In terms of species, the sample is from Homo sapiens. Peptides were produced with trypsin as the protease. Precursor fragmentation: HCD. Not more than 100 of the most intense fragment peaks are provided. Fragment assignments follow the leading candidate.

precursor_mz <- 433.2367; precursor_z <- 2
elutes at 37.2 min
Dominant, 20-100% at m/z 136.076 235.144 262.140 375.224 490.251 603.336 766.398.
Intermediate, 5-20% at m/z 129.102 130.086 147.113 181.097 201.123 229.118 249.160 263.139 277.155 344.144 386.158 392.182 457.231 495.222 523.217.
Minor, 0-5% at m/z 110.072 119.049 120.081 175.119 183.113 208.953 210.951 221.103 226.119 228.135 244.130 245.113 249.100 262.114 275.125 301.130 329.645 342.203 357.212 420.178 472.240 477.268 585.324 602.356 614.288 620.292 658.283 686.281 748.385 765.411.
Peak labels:
  147.11 y1 +K
  262.14 y2 +D
  375.22 y3 +L
  490.25 y4 +N[Deamidated]
  603.34 y5 +I
  766.40 y6 +Y
  263.14 b2 +VY
  129.10 y1-H2O
  130.09 y1-NH3
  244.13 y2-H2O
  245.11 y2-NH3
  357.21 y3-H2O
  472.24 y4-H2O
  585.32 y5-H2O
  748.39 y6-H2O
  235.14 a2
  201.12 int(IN[Deamidated]-CO)
  229.12 int(IN[Deamidated])
  249.16 int(YI-CO)
  277.16 int(YI)
  342.20 int(IN[Deamidated]L)
  344.14 int(N[Deamidated]LD)
  392.18 int(YIN[Deamidated])
  457.23 int(IN[Deamidated]LD)
  136.08 imm Y
Proposed sequence: VYIN[Deamidated]LDK [99%]
Elemental formula: C40H64N8O13
Theoretical neutral mass: 864.4593 Da
Matched intensity: 85%
Backbone bonds with an ion: 6 of 6
Organism: Homo sapiens
Precursor neutral mass: 864.459 Da